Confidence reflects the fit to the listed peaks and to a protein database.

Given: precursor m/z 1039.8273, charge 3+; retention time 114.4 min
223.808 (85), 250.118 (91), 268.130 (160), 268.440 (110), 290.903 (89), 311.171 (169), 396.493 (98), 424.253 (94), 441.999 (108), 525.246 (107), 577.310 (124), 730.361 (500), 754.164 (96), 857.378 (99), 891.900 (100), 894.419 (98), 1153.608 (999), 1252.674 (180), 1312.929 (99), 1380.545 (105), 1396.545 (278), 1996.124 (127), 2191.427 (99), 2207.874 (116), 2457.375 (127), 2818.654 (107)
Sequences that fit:
1. VNDHYEVC(+57.02)DTYPSTLAVPVNIPDEELK (possible, 60%)
Measured neutral mass: 3116.460 Da
What each peak is:
m/z 311.171: internal PVN
m/z 424.253: internal PVNI
m/z 577.310: y10++
m/z 730.361: y6+
m/z 857.378: b7+
m/z 1153.608: y10+
m/z 1252.674: y11+
m/z 1396.545: b11+

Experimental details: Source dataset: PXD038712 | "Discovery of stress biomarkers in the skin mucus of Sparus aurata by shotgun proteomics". Taxonomy: Sparus aurata. Conditions of this sample: material: skin mucus; treatment: hypoxia. Peptides were generated by digestion with trypsin. These spectra were measured on Q Exactive.